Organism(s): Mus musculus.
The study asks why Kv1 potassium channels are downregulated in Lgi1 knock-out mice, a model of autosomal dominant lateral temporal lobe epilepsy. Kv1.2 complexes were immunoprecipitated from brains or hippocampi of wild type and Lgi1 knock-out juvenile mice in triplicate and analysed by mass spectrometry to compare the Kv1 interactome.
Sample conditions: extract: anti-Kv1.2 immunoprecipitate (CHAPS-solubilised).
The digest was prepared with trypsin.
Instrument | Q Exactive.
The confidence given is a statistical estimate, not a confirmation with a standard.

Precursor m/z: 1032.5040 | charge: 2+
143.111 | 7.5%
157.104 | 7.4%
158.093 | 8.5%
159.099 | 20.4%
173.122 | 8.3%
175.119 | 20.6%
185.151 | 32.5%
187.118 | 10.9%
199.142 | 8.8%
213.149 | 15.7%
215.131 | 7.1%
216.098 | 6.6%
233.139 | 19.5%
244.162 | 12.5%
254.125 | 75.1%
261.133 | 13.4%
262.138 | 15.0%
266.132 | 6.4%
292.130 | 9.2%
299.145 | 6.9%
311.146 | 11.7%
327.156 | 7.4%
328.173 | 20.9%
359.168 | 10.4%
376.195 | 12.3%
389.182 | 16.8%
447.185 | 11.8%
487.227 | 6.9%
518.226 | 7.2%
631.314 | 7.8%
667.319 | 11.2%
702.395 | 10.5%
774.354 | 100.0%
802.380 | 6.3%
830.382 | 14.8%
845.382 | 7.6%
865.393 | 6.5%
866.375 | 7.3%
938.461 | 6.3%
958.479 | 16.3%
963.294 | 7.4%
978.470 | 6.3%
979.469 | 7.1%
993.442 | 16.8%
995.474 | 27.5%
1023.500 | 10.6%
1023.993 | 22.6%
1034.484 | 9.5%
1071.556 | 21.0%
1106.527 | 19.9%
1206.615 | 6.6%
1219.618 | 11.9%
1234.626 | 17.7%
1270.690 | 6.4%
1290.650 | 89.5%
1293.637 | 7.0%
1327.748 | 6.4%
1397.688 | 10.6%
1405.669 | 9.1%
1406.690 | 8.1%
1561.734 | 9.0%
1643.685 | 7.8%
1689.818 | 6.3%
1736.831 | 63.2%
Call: (cam)-NRPSFDAILYYYQSGGR - leaning, 70%
Measured neutral mass: 2062.993 Da
Peak annotations:
175.119  y1
376.195  y4
667.319  y6
830.382  y7
993.442  y8
1106.527  y9
1219.618  y10
1290.650  y11
1405.669  y12
1736.831  y15
328.173  b2
774.354  b6
958.479  b8
1071.556  b9
1234.626  b10
1397.688  b11
158.093  y1-NH3
359.168  y4-NH3
487.227  y5-NH3
938.461  y16-NH3 2+
311.146  b2-NH3
1023.500  precursor-H2O 2+
1023.993  precursor-NH3 2+
216.098  int QS
292.130  int YQ
447.185  int PSFD
518.226  int PSFDA
631.314  int PSFDAI